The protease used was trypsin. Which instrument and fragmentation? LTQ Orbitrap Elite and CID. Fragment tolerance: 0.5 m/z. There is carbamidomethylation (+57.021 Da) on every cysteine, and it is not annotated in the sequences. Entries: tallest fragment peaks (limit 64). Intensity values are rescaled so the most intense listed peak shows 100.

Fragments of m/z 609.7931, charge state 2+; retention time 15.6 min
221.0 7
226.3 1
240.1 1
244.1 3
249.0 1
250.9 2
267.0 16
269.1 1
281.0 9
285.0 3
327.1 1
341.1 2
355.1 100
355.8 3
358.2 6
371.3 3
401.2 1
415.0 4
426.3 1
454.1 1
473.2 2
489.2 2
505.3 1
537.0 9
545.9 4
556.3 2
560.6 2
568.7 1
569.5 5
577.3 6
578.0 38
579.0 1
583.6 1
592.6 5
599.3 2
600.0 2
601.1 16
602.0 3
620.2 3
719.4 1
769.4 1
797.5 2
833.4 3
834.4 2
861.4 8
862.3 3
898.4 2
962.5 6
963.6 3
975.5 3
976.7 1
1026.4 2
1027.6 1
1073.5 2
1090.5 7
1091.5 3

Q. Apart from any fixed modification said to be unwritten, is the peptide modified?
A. Yes: oxidation on M6.

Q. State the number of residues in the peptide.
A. Number of residues: 10.

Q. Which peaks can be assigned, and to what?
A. y(2) +PK 244.1; y(4) +DN 473.2; y(5) +M[Oxidation] 620.2; y(8) +ENV 962.5; y(9) +Q 1090.5; y(9)(2+) 545.9; b(5) 599.3; b(7) +M[Oxidation]D 861.4; b(8) +N 975.5; y(9)-NH3 1073.5; b(9)(2+) or y(9)-H2O(2+) 537.0; prec-H2O(2+) 601.1; b(7)+i 862.3; y(8)+i 963.6; y(9)+i 1091.5

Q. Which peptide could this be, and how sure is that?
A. KQENVM[Oxidation]DNPK, 99%